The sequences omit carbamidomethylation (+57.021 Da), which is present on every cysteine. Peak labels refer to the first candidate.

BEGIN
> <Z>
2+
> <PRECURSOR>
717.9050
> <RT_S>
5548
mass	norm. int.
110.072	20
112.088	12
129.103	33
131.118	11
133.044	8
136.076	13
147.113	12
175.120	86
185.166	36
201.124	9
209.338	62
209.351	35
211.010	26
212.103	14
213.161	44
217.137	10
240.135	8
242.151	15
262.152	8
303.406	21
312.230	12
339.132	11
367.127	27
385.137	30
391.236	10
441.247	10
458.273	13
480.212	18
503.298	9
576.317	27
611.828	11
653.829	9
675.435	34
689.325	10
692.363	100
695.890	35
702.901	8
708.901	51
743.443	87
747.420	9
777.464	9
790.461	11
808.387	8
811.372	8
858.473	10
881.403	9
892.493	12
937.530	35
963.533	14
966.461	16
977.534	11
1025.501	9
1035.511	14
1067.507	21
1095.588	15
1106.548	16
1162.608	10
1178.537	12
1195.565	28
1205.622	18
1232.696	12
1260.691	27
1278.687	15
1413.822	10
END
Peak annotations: 692.363 (b7) | 743.443 (y7) | 175.120 (y1) | 708.901 (precursor-H2O++) | 213.161 (b2) | 185.166 (a2) | 1260.691 (b13) | 1205.622 (y12-NH3) | 1106.548 (y11-NH3) | 1035.511 (y10-NH3) | 458.273 (y4) | 312.230 (b3) | 112.088 (Imm-R-NH3) | 1232.696 (a13) | 611.828 (y12++) | 977.534 (b10) | 441.247 (y4-NH3) | 262.152 (y2)
Proposed peptides:
1) LVVATADATLPVSR + a sodium ion in place of a proton (+21.982 Da) (site open) [40%]
2) other [60%]
Neutral mass: 1433.795 Da

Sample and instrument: Material from Drosophila melanogaster was analysed. The proteins underwent trypsin digestion. How were the ions fragmented? By HCD.